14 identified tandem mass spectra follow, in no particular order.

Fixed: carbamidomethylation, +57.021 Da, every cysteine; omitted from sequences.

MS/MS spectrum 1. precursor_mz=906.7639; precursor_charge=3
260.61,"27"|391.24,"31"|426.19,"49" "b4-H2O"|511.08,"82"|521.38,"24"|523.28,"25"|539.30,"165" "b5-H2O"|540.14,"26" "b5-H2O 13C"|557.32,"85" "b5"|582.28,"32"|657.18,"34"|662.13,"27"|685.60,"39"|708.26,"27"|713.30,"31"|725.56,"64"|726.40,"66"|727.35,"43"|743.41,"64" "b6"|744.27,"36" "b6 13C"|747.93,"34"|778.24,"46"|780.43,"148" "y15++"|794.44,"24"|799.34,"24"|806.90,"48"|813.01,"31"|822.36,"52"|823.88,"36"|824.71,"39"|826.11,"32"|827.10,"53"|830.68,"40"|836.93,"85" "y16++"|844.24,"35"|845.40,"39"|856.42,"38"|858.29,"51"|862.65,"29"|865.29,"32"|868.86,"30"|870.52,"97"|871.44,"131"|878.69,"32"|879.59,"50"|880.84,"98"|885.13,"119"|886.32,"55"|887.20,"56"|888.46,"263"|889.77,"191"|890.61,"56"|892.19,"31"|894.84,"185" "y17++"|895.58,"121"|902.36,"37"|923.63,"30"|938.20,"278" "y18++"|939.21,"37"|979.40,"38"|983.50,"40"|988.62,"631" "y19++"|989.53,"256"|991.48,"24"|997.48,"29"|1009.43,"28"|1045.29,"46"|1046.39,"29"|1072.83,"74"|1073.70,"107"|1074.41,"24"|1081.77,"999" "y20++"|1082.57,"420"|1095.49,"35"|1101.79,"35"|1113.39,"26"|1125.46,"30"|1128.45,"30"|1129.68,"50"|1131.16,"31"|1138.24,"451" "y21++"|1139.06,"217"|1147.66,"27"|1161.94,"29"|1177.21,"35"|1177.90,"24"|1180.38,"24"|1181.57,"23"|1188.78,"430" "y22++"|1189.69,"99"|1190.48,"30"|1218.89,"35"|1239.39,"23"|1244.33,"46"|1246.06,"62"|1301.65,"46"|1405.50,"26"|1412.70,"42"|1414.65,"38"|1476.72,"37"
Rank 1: DNLTLWTSDLPEDGGEEQGKGESLK [confident]

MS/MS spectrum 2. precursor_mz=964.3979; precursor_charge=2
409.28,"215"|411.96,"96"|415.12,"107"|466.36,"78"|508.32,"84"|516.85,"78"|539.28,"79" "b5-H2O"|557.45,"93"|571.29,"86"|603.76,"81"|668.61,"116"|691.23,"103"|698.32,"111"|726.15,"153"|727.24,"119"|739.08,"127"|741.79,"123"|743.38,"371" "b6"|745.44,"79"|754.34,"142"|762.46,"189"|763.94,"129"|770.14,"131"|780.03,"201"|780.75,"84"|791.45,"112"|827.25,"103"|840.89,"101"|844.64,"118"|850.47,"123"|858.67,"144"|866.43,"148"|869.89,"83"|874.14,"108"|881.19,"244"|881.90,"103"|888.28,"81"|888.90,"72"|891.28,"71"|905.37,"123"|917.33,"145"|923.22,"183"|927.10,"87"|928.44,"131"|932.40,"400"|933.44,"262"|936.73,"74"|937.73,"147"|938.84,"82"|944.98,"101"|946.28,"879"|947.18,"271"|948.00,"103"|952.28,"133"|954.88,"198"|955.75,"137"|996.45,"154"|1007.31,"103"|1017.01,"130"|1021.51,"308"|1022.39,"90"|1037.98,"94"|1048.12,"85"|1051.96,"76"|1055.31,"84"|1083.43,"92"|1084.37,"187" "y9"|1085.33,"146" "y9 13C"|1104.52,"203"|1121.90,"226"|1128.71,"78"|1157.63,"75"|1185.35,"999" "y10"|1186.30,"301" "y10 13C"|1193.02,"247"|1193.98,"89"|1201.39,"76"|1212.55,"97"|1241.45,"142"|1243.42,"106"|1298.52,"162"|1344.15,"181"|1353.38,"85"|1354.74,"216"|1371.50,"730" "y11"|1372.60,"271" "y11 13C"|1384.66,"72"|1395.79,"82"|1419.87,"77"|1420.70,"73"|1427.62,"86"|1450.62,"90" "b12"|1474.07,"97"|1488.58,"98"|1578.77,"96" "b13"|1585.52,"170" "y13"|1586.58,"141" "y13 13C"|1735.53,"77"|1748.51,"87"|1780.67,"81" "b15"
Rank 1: DNLTLWTSDM[+15.9949]QEQSDE [confident]

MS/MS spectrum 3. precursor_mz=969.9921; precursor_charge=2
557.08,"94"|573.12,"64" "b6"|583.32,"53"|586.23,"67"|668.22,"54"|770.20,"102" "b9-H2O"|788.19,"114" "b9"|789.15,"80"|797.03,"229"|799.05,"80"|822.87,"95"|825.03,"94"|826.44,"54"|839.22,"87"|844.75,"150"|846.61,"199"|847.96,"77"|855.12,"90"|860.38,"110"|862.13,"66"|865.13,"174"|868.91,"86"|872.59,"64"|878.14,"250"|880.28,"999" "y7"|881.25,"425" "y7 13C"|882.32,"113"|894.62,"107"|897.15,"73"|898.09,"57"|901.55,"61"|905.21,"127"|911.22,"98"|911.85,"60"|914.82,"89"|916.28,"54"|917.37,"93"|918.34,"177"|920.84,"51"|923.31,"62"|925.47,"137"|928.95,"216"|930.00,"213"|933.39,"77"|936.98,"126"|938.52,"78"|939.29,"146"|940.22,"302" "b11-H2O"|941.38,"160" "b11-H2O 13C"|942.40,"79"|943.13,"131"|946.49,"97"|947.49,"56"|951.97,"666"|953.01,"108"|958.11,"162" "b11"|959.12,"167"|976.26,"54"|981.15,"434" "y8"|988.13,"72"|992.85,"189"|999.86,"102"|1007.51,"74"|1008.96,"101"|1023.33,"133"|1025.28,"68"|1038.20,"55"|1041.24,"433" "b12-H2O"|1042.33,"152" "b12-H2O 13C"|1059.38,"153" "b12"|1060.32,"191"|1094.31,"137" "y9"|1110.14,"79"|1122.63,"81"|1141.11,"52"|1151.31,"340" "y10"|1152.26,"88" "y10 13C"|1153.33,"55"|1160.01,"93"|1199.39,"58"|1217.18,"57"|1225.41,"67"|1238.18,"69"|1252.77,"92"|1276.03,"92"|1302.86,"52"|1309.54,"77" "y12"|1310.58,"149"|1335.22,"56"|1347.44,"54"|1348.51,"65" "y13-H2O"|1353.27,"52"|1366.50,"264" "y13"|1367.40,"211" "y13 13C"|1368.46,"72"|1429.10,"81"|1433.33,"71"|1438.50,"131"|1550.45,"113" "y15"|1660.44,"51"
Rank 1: ALGM[+15.9949]LAGGTGLTPM[+15.9949]FQVSR [confident]

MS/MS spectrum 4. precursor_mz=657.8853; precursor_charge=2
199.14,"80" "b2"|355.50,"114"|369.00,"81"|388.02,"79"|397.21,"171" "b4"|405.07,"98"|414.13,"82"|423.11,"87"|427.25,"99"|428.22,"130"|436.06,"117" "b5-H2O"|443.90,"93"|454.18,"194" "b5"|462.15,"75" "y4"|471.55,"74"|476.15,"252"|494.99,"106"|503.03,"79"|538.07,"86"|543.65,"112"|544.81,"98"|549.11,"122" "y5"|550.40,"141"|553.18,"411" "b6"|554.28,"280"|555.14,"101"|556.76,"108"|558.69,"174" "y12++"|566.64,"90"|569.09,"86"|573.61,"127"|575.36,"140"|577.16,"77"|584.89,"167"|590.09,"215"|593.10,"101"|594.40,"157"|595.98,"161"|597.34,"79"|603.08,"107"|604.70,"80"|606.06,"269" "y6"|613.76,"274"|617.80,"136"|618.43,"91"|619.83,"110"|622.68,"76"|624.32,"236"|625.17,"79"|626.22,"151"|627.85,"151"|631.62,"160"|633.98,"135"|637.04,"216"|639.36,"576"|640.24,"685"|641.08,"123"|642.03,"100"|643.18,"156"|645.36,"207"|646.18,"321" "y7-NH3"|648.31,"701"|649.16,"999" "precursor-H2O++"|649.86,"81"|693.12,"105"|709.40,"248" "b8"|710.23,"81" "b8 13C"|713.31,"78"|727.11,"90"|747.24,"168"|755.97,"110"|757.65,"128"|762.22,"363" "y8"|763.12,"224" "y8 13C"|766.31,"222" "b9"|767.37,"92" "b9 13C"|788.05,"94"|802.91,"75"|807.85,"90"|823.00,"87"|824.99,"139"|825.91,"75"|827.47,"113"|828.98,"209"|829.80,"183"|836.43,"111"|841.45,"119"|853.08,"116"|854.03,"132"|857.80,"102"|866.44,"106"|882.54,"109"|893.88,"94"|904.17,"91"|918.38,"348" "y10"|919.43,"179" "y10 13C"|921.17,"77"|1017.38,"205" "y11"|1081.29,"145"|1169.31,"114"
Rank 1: VVVVGVVGGSDLSK [confident]

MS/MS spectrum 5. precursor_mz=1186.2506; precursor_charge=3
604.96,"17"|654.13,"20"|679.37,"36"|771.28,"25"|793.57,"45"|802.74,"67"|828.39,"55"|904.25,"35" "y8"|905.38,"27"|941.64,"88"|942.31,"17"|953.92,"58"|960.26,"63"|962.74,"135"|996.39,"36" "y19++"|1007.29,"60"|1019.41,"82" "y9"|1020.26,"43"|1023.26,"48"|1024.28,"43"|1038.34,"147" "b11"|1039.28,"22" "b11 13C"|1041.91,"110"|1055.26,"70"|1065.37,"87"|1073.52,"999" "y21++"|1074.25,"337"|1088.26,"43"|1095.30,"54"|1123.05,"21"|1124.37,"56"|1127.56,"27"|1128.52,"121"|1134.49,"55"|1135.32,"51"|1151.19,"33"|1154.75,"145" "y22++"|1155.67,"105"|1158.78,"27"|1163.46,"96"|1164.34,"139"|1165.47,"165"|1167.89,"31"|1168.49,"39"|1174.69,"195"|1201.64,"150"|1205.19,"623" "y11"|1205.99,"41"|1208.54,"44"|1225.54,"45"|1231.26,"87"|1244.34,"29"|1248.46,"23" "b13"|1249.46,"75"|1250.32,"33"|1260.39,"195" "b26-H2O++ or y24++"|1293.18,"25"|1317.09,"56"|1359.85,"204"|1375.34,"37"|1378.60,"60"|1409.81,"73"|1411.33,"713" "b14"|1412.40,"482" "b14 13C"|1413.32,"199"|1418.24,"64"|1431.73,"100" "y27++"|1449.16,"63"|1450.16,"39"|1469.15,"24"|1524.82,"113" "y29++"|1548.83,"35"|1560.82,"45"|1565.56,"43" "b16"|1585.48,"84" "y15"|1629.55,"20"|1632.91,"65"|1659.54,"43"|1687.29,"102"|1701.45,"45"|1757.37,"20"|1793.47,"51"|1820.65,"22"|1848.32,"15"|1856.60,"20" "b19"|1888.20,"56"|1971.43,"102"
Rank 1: IAGGPLGEVEDPLYPGGSFDPLGLADDPEAFAELK [confident]

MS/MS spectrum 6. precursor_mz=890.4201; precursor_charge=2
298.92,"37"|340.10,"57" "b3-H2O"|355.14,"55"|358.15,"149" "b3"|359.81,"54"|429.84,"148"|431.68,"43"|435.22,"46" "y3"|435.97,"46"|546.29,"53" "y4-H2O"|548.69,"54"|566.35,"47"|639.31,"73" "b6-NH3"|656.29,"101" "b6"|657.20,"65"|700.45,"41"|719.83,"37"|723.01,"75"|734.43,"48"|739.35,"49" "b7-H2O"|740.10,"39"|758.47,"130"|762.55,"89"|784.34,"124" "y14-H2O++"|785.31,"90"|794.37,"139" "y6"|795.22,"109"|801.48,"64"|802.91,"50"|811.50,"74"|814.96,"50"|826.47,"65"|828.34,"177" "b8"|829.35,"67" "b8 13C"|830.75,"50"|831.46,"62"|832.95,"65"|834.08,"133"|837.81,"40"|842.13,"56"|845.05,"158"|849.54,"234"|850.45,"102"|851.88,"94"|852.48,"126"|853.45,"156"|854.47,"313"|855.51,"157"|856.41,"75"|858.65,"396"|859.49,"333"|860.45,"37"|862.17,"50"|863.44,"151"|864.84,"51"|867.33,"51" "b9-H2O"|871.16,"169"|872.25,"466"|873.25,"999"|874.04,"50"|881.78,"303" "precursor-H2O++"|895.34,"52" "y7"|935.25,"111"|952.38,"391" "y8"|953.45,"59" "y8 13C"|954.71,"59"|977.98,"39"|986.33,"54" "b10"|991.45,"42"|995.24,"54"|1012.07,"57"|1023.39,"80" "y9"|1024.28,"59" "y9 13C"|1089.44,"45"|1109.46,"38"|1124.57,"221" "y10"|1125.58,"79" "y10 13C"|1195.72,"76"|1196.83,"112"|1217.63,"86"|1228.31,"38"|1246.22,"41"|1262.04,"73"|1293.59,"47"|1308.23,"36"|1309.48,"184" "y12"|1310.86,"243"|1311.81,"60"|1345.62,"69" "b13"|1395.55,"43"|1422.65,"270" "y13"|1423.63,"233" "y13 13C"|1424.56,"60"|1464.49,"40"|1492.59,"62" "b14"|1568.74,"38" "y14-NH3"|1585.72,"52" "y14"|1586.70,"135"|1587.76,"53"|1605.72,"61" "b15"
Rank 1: GHYLNATAGTTEEM[+15.9949]LR [confident]

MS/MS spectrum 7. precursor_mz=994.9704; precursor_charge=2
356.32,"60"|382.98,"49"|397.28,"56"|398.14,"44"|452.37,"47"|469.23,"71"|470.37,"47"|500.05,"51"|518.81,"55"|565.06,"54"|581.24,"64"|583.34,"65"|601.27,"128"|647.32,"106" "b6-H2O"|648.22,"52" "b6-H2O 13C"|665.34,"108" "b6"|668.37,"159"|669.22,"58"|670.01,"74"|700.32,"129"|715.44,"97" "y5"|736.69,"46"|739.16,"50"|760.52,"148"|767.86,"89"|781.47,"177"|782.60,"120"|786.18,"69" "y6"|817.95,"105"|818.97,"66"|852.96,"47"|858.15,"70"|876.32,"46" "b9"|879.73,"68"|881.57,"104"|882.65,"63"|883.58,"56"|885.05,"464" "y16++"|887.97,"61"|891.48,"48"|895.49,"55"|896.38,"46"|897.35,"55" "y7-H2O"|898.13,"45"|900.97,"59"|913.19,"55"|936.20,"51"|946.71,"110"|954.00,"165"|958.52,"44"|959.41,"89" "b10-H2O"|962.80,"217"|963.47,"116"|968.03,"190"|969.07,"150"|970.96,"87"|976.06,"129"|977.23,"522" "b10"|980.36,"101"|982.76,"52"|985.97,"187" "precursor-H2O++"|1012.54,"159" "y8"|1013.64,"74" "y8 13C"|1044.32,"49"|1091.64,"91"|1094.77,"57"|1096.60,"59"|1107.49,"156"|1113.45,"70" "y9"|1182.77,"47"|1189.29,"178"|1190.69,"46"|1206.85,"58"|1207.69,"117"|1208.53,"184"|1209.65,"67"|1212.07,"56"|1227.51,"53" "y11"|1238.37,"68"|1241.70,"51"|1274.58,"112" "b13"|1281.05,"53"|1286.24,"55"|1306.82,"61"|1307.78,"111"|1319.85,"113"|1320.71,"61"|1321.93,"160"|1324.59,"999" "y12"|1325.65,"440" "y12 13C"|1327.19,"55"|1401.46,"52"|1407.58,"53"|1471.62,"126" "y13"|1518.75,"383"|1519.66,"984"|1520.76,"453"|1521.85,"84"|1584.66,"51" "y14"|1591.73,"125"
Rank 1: YGPSLM[+15.9949]PGGTPEAYEYIK [confident]

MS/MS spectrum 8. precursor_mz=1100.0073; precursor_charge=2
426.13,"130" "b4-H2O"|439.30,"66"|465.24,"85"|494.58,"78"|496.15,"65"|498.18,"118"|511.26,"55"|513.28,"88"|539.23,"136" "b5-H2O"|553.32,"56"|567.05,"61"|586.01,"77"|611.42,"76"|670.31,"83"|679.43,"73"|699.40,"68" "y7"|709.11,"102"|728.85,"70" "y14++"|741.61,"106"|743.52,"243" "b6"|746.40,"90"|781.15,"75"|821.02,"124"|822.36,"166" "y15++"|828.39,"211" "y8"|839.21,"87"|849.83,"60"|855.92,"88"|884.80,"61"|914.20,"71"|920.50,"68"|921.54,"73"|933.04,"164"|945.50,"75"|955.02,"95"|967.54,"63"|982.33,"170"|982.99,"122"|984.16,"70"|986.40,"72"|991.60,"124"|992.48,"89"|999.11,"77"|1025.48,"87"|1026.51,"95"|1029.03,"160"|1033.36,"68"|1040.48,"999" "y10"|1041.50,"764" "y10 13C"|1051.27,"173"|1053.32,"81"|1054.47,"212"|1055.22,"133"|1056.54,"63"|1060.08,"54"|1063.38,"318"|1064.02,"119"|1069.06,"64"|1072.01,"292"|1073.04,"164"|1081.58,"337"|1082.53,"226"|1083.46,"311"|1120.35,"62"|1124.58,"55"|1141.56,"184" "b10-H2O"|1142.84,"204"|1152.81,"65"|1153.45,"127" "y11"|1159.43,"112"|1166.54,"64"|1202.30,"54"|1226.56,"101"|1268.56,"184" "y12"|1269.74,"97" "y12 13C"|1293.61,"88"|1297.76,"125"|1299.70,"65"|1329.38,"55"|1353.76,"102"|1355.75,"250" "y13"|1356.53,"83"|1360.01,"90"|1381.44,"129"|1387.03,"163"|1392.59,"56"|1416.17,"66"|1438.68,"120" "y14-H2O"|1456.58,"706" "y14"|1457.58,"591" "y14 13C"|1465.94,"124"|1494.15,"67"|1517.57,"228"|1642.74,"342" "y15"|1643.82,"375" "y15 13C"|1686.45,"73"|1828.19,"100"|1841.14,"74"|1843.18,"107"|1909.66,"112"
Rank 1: DNLTLWTSDLPDEGGDEPPK [probable]

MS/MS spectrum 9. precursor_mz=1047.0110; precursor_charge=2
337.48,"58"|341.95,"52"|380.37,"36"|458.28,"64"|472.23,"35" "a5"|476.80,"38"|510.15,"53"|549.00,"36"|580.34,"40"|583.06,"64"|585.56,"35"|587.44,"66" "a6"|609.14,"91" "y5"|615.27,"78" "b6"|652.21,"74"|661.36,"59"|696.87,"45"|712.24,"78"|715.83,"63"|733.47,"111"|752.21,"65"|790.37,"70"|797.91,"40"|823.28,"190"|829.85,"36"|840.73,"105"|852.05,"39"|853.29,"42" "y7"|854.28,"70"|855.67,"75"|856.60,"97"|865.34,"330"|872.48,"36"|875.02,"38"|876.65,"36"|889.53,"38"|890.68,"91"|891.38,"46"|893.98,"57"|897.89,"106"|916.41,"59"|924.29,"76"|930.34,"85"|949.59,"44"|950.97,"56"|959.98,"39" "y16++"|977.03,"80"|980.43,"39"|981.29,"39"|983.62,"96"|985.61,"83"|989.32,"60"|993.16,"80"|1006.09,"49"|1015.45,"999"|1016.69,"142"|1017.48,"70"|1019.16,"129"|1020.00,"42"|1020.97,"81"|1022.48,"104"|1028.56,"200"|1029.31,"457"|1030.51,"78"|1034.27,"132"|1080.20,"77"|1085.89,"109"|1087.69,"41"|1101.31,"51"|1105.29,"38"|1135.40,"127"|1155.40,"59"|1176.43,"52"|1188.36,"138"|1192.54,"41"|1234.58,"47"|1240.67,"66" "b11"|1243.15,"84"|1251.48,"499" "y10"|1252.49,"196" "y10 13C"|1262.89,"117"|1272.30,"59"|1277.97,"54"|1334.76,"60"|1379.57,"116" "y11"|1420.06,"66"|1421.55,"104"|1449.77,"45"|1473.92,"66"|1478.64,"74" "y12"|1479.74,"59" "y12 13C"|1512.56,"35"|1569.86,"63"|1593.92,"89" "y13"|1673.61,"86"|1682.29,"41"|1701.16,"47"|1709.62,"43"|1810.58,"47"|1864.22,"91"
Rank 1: SSVLLDVKPWDDETDM[+15.9949]VK [probable]

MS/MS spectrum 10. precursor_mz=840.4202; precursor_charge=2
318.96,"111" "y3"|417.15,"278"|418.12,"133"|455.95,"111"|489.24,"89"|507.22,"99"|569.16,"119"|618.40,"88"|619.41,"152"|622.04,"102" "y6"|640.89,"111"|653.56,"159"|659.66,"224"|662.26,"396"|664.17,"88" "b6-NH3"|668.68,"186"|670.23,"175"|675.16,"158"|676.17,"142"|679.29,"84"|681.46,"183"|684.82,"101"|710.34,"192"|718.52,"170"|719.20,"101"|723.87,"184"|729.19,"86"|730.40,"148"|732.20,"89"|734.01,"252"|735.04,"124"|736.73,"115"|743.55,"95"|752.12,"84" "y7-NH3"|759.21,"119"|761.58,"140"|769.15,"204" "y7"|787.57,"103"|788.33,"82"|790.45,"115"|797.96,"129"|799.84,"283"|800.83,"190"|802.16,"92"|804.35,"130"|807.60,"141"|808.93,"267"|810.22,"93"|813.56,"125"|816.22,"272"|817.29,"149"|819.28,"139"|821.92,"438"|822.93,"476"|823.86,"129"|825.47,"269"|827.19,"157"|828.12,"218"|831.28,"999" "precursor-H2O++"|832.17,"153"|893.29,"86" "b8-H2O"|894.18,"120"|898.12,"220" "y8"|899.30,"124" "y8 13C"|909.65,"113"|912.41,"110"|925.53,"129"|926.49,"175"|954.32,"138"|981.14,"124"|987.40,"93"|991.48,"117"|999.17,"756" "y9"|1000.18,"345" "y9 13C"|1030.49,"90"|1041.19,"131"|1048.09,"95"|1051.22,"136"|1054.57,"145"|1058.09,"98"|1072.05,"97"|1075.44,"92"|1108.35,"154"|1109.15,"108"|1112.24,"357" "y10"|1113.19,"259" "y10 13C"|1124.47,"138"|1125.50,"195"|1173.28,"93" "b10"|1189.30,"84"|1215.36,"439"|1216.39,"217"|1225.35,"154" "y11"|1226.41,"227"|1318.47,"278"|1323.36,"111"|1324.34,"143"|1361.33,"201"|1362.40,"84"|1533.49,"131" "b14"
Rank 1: VLNQLLTEM[+15.9949]DGMTAK [confident]

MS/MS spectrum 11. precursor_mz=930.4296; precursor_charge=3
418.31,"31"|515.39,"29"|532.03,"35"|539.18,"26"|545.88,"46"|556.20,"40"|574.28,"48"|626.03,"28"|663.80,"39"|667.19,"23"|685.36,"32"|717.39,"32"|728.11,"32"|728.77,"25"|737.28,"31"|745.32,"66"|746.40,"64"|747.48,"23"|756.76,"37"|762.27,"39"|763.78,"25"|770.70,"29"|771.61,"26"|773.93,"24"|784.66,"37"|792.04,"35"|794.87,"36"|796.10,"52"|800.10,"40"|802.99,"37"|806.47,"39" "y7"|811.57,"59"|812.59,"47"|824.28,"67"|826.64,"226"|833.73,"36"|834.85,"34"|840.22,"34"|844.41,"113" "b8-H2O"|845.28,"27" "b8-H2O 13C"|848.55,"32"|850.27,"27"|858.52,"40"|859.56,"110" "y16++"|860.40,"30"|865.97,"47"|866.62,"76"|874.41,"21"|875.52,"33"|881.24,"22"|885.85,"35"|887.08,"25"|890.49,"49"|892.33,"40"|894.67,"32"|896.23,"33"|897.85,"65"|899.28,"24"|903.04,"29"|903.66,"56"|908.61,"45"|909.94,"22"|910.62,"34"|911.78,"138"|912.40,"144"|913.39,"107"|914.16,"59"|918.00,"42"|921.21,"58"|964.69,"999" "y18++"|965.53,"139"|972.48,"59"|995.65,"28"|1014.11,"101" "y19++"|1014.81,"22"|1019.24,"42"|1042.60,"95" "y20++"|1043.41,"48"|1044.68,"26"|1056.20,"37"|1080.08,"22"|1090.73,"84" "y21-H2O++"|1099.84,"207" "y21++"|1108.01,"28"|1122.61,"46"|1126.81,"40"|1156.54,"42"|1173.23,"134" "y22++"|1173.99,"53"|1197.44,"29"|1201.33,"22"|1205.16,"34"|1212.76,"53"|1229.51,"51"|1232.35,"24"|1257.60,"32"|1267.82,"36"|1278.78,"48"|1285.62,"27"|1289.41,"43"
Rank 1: EDSIM[+15.9949]NGVPLEDFGGGHPDPNLTYAK [confident]

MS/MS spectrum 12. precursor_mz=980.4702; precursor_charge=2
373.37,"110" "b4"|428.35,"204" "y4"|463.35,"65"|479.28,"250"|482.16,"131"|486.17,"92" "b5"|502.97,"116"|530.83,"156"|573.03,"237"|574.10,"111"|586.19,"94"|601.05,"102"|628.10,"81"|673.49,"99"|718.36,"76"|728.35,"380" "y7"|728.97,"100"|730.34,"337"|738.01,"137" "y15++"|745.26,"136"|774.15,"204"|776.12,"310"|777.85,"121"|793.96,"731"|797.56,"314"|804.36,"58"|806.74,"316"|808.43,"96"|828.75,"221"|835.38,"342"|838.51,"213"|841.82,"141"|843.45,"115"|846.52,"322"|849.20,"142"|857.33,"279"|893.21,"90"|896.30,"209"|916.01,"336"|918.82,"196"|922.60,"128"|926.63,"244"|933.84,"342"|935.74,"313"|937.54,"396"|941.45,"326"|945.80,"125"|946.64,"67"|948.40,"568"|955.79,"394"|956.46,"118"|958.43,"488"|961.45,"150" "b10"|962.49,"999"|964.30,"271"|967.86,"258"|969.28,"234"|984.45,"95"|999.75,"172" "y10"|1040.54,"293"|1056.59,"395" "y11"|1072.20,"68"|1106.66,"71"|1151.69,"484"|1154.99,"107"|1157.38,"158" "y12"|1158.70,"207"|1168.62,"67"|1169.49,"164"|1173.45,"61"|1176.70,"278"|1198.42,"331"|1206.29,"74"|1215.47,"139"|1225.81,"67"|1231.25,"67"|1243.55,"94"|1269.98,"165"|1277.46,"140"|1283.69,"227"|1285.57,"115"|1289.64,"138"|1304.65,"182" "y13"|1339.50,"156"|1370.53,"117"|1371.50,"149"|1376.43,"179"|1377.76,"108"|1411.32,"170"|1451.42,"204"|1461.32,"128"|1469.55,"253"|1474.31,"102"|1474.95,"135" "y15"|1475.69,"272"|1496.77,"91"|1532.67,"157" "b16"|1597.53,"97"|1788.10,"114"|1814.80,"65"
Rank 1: DAGEIVAM[+15.9949]TGDGVNDAPALK [probable]

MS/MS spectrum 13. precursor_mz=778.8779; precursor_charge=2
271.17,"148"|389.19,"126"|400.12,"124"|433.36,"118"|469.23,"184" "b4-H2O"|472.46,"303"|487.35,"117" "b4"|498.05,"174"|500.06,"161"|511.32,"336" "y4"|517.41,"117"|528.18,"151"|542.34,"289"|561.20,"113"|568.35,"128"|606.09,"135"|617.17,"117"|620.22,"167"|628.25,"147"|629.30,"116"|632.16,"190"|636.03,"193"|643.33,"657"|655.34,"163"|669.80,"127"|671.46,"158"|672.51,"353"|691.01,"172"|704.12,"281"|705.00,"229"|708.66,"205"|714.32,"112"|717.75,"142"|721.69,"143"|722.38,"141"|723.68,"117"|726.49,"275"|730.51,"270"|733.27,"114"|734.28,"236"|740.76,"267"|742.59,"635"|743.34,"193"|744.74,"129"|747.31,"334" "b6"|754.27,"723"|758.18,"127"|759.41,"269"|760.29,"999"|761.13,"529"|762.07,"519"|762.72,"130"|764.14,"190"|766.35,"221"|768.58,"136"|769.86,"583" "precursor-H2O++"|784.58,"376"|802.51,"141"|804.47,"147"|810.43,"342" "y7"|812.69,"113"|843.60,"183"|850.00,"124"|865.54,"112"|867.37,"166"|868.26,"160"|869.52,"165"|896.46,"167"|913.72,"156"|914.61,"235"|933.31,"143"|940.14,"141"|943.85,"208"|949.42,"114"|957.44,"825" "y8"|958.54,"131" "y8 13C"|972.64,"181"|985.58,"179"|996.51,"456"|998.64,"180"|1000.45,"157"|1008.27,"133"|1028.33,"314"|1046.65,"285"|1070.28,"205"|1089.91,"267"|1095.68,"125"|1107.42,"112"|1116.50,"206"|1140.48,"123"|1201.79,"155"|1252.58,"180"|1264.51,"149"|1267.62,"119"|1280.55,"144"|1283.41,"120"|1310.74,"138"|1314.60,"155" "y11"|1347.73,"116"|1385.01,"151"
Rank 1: EIDEIFDAISYNK [confident]

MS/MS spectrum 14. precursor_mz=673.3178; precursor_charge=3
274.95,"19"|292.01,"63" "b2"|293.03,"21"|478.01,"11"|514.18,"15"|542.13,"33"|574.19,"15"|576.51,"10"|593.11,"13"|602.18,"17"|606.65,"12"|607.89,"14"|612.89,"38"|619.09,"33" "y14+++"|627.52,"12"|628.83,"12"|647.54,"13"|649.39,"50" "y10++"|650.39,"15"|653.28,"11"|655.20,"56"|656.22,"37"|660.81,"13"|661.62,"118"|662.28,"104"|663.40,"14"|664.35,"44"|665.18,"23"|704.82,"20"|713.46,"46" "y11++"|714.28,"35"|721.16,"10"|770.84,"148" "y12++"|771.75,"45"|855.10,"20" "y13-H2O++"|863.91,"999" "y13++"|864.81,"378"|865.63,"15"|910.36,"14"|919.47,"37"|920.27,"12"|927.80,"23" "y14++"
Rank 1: YQWDQGYFQQEIEKR [probable]

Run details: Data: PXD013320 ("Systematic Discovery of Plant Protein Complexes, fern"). Sampled organism(s): Ceratopteris richardii. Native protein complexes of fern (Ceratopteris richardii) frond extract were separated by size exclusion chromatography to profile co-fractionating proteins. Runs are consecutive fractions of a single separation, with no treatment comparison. Proteins were cut into peptides with trypsin. MS instrument: Orbitrap Fusion. Low-resolution MS/MS; allow 0.5 m/z on fragment masses.